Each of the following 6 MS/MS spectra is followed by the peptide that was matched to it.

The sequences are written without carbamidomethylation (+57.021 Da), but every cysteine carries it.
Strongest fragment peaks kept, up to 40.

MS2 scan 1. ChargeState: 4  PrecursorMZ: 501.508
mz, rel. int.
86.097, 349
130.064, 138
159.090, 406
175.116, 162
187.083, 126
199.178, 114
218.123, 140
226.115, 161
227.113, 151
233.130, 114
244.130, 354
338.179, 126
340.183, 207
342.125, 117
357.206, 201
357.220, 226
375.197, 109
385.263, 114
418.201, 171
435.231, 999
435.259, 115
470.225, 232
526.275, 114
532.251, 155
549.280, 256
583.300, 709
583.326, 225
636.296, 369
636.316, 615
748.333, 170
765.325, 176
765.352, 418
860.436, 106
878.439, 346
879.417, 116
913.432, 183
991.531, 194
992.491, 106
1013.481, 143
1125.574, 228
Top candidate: KDPELWGSVLLESNPYR 99%
Protein: Clathrin heavy chain 1 (CLTC, Q00610); Residues: 951-967
Peak annotations:
| m/z | ion |
|---|---|
| 175.116 | y1 |
| 338.179 | y2 |
| 435.231 | y3 |
| 218.123 | y3++ |
| 549.280 | y4 |
| 636.316 | y5 |
| 765.352 | y6 |
| 878.439 | y7 |
| 991.531 | y8 |
| 244.130 | b2 |
| 470.225 | b4 |
| 583.300 | b5 |
| 913.432 | b8 |
| 1125.574 | b10 |
| 418.201 | y3-NH3 |
| 532.251 | y4-NH3 |
| 748.333 | y6-NH3 |
| 860.436 | y7-H2O |
| 226.115 | b2-H2O |
| 86.097 | immonium L/I |
| 159.090 | immonium W |

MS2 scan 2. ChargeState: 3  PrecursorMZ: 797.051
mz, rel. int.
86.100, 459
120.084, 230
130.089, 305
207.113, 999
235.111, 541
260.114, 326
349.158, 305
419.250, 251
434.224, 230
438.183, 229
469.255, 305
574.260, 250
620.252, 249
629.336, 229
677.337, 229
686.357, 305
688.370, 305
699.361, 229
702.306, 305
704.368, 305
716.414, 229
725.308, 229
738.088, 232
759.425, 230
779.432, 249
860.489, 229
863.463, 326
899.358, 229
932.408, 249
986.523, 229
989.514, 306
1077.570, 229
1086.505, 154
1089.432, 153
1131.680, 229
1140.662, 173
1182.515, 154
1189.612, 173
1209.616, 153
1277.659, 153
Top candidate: SFESWFDITSLSETAEDIIAK 90%
Protein: Lymphoid-specific helicase (HELLS, Q9NRZ9); Residues: 410-430
Peak annotations:
| m/z | ion |
|---|---|
| 759.425 | y7 |
| 860.489 | y8 |
| 989.514 | y9 |
| 1189.612 | y11 |
| 235.111 | b2 |
| 899.358 | b7 |
| 130.089 | y1-NH3 |
| 1182.515 | b10-H2O |
| 207.113 | a2 |
| 120.084 | immonium F |

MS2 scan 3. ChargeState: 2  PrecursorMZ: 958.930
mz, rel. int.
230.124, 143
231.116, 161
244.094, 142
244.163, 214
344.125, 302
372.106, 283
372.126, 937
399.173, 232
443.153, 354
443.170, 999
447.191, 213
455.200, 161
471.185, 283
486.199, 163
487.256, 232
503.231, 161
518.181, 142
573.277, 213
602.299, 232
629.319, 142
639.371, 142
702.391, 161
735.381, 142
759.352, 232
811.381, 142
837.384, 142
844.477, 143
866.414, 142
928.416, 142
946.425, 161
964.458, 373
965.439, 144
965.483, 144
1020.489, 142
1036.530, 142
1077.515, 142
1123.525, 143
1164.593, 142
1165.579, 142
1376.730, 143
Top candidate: (-17.03)-QEMAFYSLPEFEEWK 90%
Protein: DNA topoisomerase 2-alpha (TOP2A, P11388); Residues: 585-599
Peak annotations:
| m/z | ion |
|---|---|
| 964.458 | y7 |
| 1077.515 | y8 |
| 372.126 | b3 |
| 443.153 | b4 |
| 573.277 | y4-H2O |
| 946.425 | y7-H2O |
| 344.125 | a3 |
| 487.256 | LPEF internal |

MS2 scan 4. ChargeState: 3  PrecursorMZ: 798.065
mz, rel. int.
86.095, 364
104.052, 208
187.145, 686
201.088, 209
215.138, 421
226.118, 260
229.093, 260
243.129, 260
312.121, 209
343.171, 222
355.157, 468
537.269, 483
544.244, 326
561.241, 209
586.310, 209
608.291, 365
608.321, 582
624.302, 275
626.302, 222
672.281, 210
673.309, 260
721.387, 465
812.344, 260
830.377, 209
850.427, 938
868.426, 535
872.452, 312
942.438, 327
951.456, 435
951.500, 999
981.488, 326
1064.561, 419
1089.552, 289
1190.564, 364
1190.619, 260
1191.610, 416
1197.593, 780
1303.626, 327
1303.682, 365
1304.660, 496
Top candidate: APQETLNGGITDMLTELANFEK 90%
Protein: DNA polymerase beta (POLB, P06746); Residues: 6-27
Peak annotations:
| m/z | ion |
|---|---|
| 537.269 | y4 |
| 721.387 | y6 |
| 850.427 | y7 |
| 1064.561 | y9 |
| 868.426 | b9 |
| 981.488 | b10 |
| 1197.593 | b12 |
| 229.093 | NGG internal |
| 86.095 | immonium L/I |
| 104.052 | immonium M |

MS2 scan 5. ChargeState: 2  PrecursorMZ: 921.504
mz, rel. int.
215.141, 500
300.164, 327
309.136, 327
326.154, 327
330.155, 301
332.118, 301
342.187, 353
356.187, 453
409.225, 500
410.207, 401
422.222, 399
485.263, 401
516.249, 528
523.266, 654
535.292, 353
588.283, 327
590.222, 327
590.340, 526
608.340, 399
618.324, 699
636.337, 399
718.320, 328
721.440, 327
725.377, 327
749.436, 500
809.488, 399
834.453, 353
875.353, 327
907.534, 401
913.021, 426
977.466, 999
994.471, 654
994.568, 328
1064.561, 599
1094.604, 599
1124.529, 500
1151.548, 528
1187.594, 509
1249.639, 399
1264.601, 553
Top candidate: TLGHNLLVSELYNQLK 90%
Protein: Cullin-4A (CUL4A, Q13619); Residues: 709-724
Peak annotations:
| m/z | ion |
|---|---|
| 215.141 | b2 |
| 409.225 | b4 |
| 523.266 | b5 |
| 636.337 | b6 |
| 749.436 | b7 |
| 1064.561 | b10 |
| 485.263 | y4-NH3 |
| 618.324 | b6-H2O |
| 721.440 | a7 |
| 913.021 | precursor-NH3++ |
| 309.136 | GHN internal |

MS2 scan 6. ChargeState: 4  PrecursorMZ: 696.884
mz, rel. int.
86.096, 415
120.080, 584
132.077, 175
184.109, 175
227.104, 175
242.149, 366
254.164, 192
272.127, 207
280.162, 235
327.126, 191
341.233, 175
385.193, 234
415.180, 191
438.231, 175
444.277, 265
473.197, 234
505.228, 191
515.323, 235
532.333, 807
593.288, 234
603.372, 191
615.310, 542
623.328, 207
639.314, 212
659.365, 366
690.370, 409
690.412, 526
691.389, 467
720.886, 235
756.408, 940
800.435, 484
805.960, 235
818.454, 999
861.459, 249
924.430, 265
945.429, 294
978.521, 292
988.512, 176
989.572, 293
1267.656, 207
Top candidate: KLYELNNLHALMAVVSGLQSAPIFR 90%
Protein: Ras-specific guanine nucleotide-releasing factor RalGPS2 (RALGPS2, Q86X27); Residues: 130-154
Peak annotations:
| m/z | ion |
|---|---|
| 532.333 | y4 |
| 603.372 | y5 |
| 818.454 | y7 |
| 438.231 | b7++ |
| 720.886 | b12++ |
| 756.408 | b13++ |
| 800.435 | y7-H2O |
| 86.096 | immonium L/I |
| 120.080 | immonium F |

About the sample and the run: The sample under study is from Homo sapiens. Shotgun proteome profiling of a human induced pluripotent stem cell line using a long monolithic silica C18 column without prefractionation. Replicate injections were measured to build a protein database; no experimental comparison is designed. Digestion protease: trypsin. Instrument used: TripleTOF 5600.